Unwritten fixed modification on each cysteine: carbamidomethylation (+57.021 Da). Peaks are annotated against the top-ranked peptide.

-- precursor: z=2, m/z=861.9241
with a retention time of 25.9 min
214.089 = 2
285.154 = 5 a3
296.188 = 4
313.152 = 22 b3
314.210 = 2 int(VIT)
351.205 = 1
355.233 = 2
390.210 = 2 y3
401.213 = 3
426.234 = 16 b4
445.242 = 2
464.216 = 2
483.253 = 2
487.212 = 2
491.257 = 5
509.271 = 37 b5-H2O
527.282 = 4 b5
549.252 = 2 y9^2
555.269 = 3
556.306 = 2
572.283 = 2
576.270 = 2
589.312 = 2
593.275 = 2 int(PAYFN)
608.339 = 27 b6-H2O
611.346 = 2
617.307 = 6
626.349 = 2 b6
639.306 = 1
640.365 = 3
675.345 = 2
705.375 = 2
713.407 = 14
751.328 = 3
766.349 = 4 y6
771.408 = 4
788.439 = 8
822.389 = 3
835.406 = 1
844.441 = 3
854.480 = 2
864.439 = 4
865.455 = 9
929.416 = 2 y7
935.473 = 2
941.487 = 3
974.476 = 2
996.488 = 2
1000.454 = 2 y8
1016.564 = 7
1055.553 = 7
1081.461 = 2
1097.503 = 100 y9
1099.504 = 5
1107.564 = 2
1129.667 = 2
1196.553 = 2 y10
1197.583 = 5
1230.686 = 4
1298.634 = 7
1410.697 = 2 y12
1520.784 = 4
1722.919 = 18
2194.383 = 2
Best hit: (fo)-NAVITVPAYFNDSQR (prob. 0.90)
Error: -2.1 ppm | Matched intensity: 57% | Cleavages seen: 8 of 14 | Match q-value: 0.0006 | Observed mass: 1721.834 Da

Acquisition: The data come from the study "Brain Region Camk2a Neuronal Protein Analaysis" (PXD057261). The material is from Mus musculus. Recorded for this sample: extract: BONCAT-labelled protein enrichment (DBCO beads). The sample was digested using trypsin. Data acquired on timsTOF Pro.